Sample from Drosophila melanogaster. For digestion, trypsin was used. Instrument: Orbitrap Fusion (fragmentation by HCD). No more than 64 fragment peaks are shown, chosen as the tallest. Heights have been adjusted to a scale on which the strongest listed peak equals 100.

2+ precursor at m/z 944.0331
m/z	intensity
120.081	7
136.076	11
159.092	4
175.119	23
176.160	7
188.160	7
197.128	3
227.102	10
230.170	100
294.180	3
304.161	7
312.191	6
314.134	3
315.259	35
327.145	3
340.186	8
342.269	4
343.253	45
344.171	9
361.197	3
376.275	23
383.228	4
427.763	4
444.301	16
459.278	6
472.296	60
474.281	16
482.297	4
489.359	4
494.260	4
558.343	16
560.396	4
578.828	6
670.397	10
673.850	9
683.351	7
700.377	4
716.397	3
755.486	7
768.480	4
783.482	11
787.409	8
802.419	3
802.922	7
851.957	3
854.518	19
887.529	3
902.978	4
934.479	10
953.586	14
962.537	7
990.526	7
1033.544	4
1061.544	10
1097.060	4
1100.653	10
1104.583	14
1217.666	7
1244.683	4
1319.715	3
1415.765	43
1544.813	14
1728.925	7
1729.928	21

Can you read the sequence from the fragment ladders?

For precursor m/z 944.0331 and charge 2+: neutral mass 1886.052 Da.

y series, read from the C-terminus, starting from water plus a proton (19.018):
y1 175.119: +156.101 = R
y2 361.197: +186.078 = W
y3 474.281: +113.084 = L/I
y5 700.377: +226.096 = a gap that could be E + P
y6 787.409: +87.032 = S
y7 934.479: +147.070 = F
y8 1033.544: +99.065 = V
y9 1104.583: +71.039 = A
y10 1217.666: +113.083 = L/I
y12 1415.765: +198.099 = a gap that could be P + T
y13 1544.813: +129.048 = E
What is left from the last y ion to MH+: 342.25 = L/I with the terminal +229.16

The b ladder begins at 1.007 (a proton) and is read from the N-terminus:
b1 343.253: +342.246 = L/I with the terminal +229.16
b2 472.296: +129.043 = E
b4 670.397: +198.101 = a gap that could be P + T
b5 783.482: +113.085 = L/I
b6 854.518: +71.036 = A
b7 953.586: +99.068 = V
b8 1100.653: +147.067 = F

From these steps alone: (tmt)-LE<198.101>LAVFS<226.096>LWR. Read L as L or I.

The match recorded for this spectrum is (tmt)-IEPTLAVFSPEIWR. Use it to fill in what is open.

Gap 198.101 -> PT (198.100)
Gap 226.096 -> PE (226.095)
Calculated mass 1886.050 Da; observed 1886.052 Da.

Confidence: secure
Fragment annotation:
* 175.119 = y1
* 361.197 = y2
* 474.281 = y3
* 700.377 = y5
* 787.409 = y6
* 934.479 = y7
* 1033.544 = y8
* 1104.583 = y9
* 1217.666 = y10
* 1415.765 = y12
* 1544.813 = y13
* 343.253 = b1
* 472.296 = b2
* 670.397 = b4
* 783.482 = b5
* 854.518 = b6
* 953.586 = b7
* 1100.653 = b8
* 344.171 = y2-NH3
* 683.351 = y5-NH3
* 315.259 = a1
* 444.301 = a2
* 755.486 = a5
* 227.102 = int. EP
* 294.180 = int. PTL-H2O
* 312.191 = int. PTL
* 314.134 = int. SPE
* 340.186 = int. PEI
* 383.228 = int. PTLA
* 482.297 = int. PTLAV
* 120.081 = imm F
* 159.092 = imm W
* 230.170 = tag ion